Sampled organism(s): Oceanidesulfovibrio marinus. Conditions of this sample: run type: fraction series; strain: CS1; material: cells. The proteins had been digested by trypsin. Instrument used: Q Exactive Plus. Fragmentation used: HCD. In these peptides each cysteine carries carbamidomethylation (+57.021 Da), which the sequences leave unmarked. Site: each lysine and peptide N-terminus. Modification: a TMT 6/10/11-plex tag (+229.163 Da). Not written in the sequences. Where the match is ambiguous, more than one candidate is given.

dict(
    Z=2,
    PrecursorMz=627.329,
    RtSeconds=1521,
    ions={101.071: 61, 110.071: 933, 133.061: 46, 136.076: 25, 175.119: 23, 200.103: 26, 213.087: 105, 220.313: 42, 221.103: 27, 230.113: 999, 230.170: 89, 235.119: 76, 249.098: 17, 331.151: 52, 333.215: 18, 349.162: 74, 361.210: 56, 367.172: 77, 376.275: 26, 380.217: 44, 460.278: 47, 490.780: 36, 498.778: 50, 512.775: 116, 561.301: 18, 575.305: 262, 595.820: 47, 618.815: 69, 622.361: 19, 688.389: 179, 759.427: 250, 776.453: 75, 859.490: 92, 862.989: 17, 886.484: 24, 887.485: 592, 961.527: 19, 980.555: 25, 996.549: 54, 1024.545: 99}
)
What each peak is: y1 +N 133.061, y2 +P 230.113, y3 +H 367.172, b1 +M 361.210, b2 +V 460.278, b3 +D 575.305, b4 +I 688.389, b5 +A 759.427, b6 +Q 887.485, b7 +H 1024.545, b7++ 512.775, b8++ +P 561.301, y2-NH3 213.087, y3-H2O 349.162, a1 333.215, a6 859.490, a7 996.549, precursor-NH3++ 618.815, internal AQ 200.103, internal HP 235.119, Imm-Q 101.071, Imm-H 110.071, tag ion 230.170
Proposed peptide: MVDIAQHPN
ID confidence: 99%
Calculated monoisotopic mass: 1252.6437 Da
Matched intensity: 88%
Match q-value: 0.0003
Protein's organism: Oceanidesulfovibrio marinus
Peptide ends: one end was not made by the enzyme
Order not shown by the fragments: none